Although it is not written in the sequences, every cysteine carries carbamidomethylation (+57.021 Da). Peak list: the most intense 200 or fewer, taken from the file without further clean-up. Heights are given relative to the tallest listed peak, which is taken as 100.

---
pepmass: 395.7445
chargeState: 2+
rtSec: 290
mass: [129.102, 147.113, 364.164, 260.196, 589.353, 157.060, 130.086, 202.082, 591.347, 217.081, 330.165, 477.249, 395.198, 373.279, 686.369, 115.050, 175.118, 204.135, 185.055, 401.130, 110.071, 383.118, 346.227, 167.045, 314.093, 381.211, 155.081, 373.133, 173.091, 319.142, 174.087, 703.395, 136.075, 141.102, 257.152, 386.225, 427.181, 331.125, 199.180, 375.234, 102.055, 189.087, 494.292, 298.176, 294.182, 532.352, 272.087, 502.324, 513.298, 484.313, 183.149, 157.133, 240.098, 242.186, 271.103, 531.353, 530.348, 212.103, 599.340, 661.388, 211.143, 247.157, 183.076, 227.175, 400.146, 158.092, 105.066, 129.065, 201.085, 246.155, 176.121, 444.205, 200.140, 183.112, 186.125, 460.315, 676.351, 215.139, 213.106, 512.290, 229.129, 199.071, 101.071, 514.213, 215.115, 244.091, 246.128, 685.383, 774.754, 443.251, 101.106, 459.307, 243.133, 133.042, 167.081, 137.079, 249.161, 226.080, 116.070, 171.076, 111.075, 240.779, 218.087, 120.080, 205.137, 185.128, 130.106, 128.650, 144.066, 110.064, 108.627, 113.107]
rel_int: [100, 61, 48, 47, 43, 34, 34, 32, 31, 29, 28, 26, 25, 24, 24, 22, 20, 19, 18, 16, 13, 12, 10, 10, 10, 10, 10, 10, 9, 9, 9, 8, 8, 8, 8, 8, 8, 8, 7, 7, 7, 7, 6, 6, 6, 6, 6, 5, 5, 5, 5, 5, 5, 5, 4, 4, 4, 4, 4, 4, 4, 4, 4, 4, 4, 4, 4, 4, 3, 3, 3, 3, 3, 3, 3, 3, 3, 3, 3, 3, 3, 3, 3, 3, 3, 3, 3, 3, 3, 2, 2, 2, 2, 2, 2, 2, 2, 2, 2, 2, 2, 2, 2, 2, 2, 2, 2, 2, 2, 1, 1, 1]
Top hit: KAPISFK
How sure: probable, 95%
Mods: none
Formula: C38H63N9O9
Precursor mass error: -0.5 ppm
Intensity explained: 24%
Backbone bonds with an ion: 5 of 6
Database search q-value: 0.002
Precursor neutral mass: 789.474 Da
Order taken from the database: K1-A2
Peak annotations:
mz,ion
147.113,y(1)
294.182,y(2)
381.211,y(3)
494.292,y(4)
591.347,y(5)
200.140,b(2)
249.161,b(5)++
129.102,y(1)-H2O
130.086,y(1)-NH3
183.112,b(2)-NH3
101.106,a(1)
120.080,imm. F
130.106,y(1)-H2O M+1

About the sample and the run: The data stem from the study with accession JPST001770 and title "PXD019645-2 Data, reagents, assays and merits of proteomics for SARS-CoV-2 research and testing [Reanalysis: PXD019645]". Cleavage enzyme: trypsin. The data come from Orbitrap Fusion Lumos.